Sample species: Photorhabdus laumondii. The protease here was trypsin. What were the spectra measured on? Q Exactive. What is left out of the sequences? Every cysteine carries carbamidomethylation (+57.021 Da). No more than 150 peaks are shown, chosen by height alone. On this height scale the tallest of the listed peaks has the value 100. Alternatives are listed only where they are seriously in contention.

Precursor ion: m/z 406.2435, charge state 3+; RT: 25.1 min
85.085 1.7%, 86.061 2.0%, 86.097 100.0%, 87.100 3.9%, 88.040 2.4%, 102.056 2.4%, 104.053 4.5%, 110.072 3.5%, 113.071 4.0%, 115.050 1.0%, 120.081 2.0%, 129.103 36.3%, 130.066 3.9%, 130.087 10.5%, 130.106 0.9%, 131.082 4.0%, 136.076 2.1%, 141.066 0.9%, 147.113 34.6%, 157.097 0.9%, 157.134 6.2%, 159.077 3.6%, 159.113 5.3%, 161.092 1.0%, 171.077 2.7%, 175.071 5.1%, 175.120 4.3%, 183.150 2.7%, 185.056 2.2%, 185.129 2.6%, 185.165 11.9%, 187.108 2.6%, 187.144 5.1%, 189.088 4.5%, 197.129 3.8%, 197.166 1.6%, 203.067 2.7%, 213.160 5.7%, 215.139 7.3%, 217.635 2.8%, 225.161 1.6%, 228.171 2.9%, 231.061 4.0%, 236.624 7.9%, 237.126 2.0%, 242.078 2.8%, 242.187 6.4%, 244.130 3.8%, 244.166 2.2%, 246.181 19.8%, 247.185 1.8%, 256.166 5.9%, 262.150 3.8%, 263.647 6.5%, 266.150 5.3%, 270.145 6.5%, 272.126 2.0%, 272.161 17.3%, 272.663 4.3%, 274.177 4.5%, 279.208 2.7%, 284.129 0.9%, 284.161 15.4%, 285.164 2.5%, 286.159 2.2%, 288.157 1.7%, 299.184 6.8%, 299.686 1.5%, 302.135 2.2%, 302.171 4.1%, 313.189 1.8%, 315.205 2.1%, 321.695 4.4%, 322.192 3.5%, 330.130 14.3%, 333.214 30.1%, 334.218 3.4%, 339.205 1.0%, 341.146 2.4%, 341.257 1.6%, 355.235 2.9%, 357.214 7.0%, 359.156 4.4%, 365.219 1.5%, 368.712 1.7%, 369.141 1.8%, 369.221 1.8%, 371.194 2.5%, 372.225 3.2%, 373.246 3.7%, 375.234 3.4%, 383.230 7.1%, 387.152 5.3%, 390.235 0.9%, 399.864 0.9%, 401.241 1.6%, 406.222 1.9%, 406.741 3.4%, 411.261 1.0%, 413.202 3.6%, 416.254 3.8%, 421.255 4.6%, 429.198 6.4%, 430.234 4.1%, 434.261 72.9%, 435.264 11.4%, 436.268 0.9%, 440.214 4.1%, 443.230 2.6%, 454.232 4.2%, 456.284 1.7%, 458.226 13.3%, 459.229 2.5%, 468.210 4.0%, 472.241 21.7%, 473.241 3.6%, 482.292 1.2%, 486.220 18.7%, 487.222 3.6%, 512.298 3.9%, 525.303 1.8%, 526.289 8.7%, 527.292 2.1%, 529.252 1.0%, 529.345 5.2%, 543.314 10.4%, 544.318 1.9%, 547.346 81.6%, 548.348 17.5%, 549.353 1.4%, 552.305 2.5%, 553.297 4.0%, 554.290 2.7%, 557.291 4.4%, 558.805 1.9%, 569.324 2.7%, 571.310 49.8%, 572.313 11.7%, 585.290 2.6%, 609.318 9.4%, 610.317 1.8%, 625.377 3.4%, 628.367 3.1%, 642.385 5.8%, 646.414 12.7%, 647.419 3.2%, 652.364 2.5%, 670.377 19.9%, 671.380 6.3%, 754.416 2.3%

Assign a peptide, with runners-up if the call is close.
LKDDVVITSVK
Match confidence: 99%

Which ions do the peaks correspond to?
86.097 = immonium L/I | 87.100 = immonium L/I+i | 88.040 = immonium D | 129.103 = y1-18 | 130.087 = y1-17 | 130.106 = y1-18+i | 147.113 = y1 | 159.113 = internal-SV-28 | 161.092 = internal-TS-28 | 171.077 = internal-TS-18 | 185.165 = internal-VI-28 | 187.108 = internal-SV | 187.144 = internal-IT-28 | 189.088 = internal-TS | 197.129 = internal-IT-18 | 203.067 = internal-DD-28 | 213.160 = internal-VI | 215.139 = internal-IT | 217.635 = y4(2+) | 225.161 = b2-17 | 228.171 = y2-18 | 231.061 = internal-DD | 236.624 = b4(2+) | 237.126 = b4(2+)+i | 242.187 = b2 | 244.130 = internal-KD | 246.181 = y2 | 247.185 = y2+i | 270.145 = internal-TSV-18 | 274.177 = y5(2+) | 284.161 = internal-ITS-18 | 285.164 = internal-ITS-18+i | 286.159 = b5(2+) | 288.157 = internal-TSV | 302.171 = internal-ITS | 315.205 = y3-18 | 330.130 = internal-DDV | 333.214 = y3 | 334.218 = y3+i | 339.205 = b3-18 | 357.214 = b3 | 359.156 = internal-KDD | 373.246 = y7(2+) | 383.230 = b7-18(2+) | 401.241 = internal-VITS | 416.254 = y4-18 | 429.198 = internal-DDVV | 434.261 = y4 | 435.264 = y4+i | 436.268 = y4+2i | 454.232 = b4-18 | 458.226 = internal-KDDV | 459.229 = internal-KDDV+i | 472.241 = b4 | 473.241 = b4+i | 543.314 = y10-18(2+) | 547.346 = y5 | 548.348 = y5+i | 549.353 = y5+2i | 553.297 = b5-18 | 571.310 = b5 | 572.313 = b5+i | 642.385 = a6 | 646.414 = y6 | 647.419 = y6+i | 652.364 = b6-18 | 670.377 = b6 | 671.380 = b6+i

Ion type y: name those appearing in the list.
y1, y2, y3, y4, y5, y6 and y7.

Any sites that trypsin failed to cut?
1; cleavage was missed after K2.

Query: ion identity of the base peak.
m/z 86.097 is assigned as immonium L/I, that is, the immonium ion of leucine or isoleucine.

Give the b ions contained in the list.
b2, b3, b4, b5 and b6.